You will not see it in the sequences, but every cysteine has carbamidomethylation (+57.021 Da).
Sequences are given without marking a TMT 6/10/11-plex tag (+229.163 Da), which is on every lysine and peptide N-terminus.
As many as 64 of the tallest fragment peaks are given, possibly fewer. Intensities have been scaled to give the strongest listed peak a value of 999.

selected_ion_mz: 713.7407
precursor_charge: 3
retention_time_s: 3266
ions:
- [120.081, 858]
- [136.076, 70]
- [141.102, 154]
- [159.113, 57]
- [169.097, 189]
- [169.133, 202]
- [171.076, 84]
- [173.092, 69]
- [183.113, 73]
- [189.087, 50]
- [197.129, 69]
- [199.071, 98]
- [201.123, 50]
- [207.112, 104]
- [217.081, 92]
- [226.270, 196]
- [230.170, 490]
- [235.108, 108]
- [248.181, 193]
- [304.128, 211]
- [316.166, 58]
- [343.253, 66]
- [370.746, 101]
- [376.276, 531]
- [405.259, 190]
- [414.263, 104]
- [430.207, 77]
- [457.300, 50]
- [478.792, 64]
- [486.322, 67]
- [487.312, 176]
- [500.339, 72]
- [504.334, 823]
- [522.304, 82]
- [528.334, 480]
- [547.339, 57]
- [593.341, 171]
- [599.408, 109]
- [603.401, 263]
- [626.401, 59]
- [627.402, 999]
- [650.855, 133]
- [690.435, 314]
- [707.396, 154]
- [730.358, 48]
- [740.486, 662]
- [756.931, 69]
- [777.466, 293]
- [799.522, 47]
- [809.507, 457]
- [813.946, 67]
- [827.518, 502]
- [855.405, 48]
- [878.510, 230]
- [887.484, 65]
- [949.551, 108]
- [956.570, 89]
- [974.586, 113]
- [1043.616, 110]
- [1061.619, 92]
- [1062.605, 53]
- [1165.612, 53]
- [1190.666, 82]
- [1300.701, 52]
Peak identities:
120.081  imm(F)
171.076  internal TS-H2O
173.092  internal AT
183.113  internal LS-H2O
189.087  internal TS
199.071  internal SE-H2O
201.123  internal LS
207.112  internal SF-CO
217.081  internal SE
230.170  whole tag
235.108  internal SF
343.253  b1
376.276  y1
457.300  b3
486.322  y2-H2O
487.312  y2-NH3
500.339  a4
504.334  y2
528.334  b4
599.408  a5
603.401  y3
627.402  b5
690.435  y4
740.486  b6
777.466  y5
799.522  a7
809.507  b7-H2O
827.518  b7
878.510  y6
949.551  y7
956.570  b8-H2O
974.586  b8
1043.616  b9-H2O
1061.619  b9
1190.666  b10
What it could be:
#1 LGGAVLSFSEATSSVQK, probability 99%
Modifications: only the fixed ones
Molecular formula: C89[13C]8H161N21[15N]2O30
Calculated mass: 2138.1989 Da
Mass error: +0.6 ppm
Intensity explained: 74%
Bonds covered: 15 of 16
From protein: Multifunctional protein CAD (CAD, P27708)
Organism: Homo sapiens
Precursor neutral mass: 2138.200 Da

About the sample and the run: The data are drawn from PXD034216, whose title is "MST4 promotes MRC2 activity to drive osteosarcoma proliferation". Derived from Homo sapiens. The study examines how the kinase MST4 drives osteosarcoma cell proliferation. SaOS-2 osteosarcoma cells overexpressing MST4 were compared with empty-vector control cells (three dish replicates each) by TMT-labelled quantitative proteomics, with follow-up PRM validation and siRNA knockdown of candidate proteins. Conditions of this sample: strain: SaOS-2; material: osteosarcoma cells; tmt mix: MST4 overexpression and empty vector control, three replicates each. For digestion, trypsin was used. Spectra were acquired by HCD fragmentation; the instrument was Orbitrap Fusion.